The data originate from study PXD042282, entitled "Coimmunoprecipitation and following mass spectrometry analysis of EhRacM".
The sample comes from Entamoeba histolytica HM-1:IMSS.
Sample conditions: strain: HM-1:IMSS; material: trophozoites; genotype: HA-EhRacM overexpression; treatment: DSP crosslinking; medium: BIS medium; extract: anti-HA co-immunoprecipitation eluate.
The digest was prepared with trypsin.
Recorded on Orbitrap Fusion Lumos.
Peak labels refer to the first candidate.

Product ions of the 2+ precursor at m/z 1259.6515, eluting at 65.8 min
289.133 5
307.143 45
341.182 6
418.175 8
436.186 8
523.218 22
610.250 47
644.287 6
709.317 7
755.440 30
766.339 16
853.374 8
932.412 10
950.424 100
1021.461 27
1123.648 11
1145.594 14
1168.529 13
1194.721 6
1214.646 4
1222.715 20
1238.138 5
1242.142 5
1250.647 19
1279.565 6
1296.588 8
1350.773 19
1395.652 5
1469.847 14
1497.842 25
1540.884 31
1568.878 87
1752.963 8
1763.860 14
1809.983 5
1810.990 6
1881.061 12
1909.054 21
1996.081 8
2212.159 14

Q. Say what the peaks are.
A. y2-H2O (289.133), y2 (307.143), PSGV internal (341.182), y3-H2O (418.175), y3 (436.186), y4 (523.218), y5 (610.250), y6 (709.317), b7 (755.440), y7 (766.339), y8 (853.374), y9-H2O (932.412), y9 (950.424), y10 (1021.461), b11 (1123.648), y22^2 (1145.594), y11 (1168.529), a12 (1194.721), b12 (1222.715), prec-H2O^2 (1250.647), y12-NH3 (1279.565), y12 (1296.588), b13 (1350.773), y13 (1395.652), a14 (1469.847), b14 (1497.842), a15 (1540.884), b15 (1568.878), b17 (1752.963), y17 (1763.860), b18 (1809.983), b18+i (1810.990), a19 (1881.061), b19 (1909.054), b20 (1996.081), b22 (2212.159)

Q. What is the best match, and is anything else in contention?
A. VETGVLRPGTIVQFAPSGVSSEC[+57.0215]K
Assignment confidence: 99%

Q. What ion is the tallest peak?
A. m/z 950.424 corresponds to y9, i.e. the last 9 residues (PSGVSSECK), charge 1+.

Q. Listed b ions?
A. b7, b11, b12, b13, b14, b15, b17, b18, b19, b20 and b22.

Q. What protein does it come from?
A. Elongation factor 1-alpha (EHI_052400, C4MAC9), residues 253 to 276.

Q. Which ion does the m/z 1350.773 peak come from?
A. Peak m/z 1350.773 -> b13: the first 13 residues (VETGVLRPGTIVQ), charge 1+.